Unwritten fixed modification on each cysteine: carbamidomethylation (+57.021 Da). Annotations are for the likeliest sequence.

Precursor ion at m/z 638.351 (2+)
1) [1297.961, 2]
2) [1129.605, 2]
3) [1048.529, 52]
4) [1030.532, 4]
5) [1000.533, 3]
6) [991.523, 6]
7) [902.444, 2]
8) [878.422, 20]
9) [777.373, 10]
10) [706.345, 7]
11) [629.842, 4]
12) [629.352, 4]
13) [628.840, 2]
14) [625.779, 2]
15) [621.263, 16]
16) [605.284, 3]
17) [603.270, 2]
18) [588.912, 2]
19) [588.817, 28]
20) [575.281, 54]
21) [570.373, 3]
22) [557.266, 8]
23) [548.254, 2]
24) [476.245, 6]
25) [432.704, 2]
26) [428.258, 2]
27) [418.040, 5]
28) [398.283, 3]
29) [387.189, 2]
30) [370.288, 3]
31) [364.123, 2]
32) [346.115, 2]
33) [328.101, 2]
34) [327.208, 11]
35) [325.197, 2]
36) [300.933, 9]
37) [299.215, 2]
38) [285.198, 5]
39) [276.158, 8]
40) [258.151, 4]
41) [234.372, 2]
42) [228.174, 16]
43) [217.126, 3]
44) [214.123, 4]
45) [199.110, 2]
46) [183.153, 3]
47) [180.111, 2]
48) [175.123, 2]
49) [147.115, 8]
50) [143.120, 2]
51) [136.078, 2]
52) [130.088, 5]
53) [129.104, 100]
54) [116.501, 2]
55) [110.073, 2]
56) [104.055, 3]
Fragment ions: 147.115 (y_1 +K); 276.158 (y_2 +E); 476.245 (y_4 +AE); 605.284 (y_5 +E); 777.373 (y_7 +AT); 878.422 (y_8 +T); 1048.529 (y_10 +GL); 588.817 (y_11++ +K); 228.174 (b_2 +VK); 285.198 (b_3 +G); 398.283 (b_4 +L); 570.373 (b_6 +TA); 129.104 (y_1-H2O); 130.088 (y_1-NH3); 258.151 (y_2-H2O); 387.189 (y_3-H2O); 327.208 (b_7-H2O++); 370.288 (a_4); 629.352 (parent-H2O++); 629.842 (parent-NH3++)
Putative peptide: VKGLTATEAEEK [secure]
Molecular formula: C54H94N14O21 | Theoretical neutral mass: 1274.6718 Da | Share of listed intensity explained: 64% | Backbone bonds with an ion: 10 of 11 | Source protein: Amino acid ABC transporter ATP-binding protein (RAK27_05965, A0AAW9K379) | Taxon: Carnobacterium maltaromaticum | Precursor neutral mass: 1274.687 Da

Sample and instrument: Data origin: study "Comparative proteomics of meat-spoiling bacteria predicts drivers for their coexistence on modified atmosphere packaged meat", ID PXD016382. The sample: material: bacterial cells; medium: meat simulation medium; time: exponential growth phase. Protease used: trypsin. Instrument = Q Exactive HF-X; fragmentation = HCD.